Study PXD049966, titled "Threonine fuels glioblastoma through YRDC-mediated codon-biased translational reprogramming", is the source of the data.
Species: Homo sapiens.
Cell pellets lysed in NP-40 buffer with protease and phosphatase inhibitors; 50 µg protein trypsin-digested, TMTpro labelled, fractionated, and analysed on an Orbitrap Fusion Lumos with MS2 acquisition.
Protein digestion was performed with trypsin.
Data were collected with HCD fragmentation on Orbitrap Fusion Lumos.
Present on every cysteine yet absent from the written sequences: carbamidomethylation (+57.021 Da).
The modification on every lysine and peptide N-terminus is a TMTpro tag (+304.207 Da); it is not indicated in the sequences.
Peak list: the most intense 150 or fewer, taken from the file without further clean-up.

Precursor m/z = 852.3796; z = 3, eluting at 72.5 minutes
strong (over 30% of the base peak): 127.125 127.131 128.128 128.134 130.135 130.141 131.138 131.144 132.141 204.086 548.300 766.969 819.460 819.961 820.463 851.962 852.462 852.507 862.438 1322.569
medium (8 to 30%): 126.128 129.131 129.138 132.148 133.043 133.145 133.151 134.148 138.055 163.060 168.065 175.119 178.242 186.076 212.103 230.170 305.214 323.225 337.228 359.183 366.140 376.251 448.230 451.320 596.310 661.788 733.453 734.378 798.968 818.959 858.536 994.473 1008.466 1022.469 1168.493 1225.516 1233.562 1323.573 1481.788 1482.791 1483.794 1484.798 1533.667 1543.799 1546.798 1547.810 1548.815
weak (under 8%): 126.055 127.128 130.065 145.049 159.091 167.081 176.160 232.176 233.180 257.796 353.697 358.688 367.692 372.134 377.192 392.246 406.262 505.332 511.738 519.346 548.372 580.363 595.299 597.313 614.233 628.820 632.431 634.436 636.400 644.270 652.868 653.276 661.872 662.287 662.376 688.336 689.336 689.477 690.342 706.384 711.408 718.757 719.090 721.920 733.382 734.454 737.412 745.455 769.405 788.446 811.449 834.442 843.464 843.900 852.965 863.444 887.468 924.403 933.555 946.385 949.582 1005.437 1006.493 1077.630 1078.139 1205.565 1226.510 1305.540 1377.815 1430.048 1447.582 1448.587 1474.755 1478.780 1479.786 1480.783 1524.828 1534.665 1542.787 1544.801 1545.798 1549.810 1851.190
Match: AGDWQCPNPGCGNQNFAW[Oxidation]R
Match confidence: 90%
Close rivals: -
Explained intensity: 44%
Residues whose order the peaks leave open: G2-D3, P7-N8, G12-N15
Annotated peaks:
  126.128 reporter
  127.125 reporter
  127.128 reporter
  127.131 reporter
  128.128 reporter
  128.134 reporter
  129.131 reporter
  129.138 reporter
  130.135 reporter
  130.141 reporter
  131.138 reporter
  131.144 reporter
  132.141 reporter
  132.148 reporter
  133.043 immonium C(cam)
  133.145 reporter
  133.151 reporter
  134.148 reporter
  159.091 immonium W
  175.119 y1
  305.214 cleaved tag
  359.183 y2-H2O
  372.134 internal CPN
  376.251 b1
  377.192 y2
  448.230 y3
  548.300 b3
  595.299 y4
  614.233 internal PGCGNQ
  653.276 y11-NH3++
  661.788 y11++
  662.287 y11++ isotope
  706.384 a4
  734.378 b4
  834.442 a5
  862.438 b5
  863.444 b5 isotope
  994.473 a6
  1005.437 b6-NH3
  1008.466 y8
  1022.469 b6
  1168.493 y9
  1205.565 a8
  1225.516 y10
  1226.510 y10 isotope
  1233.562 b8
  1305.540 y11-NH3
  1322.569 y11
  1323.573 y11 isotope
  1533.667 y13
  1534.665 y13 isotope